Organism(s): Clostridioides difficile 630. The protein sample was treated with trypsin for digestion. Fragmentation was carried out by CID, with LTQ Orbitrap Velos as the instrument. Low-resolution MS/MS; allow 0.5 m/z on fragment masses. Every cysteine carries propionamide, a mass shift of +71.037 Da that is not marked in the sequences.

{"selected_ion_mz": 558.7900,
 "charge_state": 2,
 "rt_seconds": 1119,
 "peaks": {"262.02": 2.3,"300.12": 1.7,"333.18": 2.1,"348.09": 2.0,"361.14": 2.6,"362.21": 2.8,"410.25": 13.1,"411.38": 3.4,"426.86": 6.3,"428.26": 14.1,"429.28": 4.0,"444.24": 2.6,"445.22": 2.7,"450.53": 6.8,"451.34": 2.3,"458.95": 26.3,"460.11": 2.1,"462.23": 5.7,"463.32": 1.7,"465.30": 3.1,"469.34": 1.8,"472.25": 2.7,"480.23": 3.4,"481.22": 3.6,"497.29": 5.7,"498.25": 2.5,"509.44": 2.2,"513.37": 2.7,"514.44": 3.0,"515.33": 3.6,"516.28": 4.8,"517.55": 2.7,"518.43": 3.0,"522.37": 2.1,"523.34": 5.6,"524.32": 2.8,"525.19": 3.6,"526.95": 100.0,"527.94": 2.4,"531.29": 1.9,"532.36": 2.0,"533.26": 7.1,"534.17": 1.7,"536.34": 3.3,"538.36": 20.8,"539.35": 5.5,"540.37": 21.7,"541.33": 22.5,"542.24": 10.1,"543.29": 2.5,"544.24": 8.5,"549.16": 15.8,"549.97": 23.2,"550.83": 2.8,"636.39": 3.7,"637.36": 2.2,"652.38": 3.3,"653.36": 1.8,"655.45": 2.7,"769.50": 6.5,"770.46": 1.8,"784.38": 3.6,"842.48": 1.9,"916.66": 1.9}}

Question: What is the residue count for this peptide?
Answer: A total of 10 residues.

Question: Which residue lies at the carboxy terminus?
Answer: K, lysine.

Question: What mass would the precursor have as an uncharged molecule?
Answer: Neutral mass = 2 × (m/z − 1.00728) = 1115.565 Da.

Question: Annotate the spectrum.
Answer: y3 = 362.21, y6 = 655.45, y7 = 769.50, y8^2 = 458.95, b4 = 462.23, b8 = 842.48, y5-18 = 538.36, b4-18 = 444.24, b4-17 = 445.22, b5-17 = 544.24, parent-18^2 = 549.97, b4 isotope = 463.32, y7 isotope = 770.46

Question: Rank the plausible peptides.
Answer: AEM[Oxidation]NVPPSKK (99%)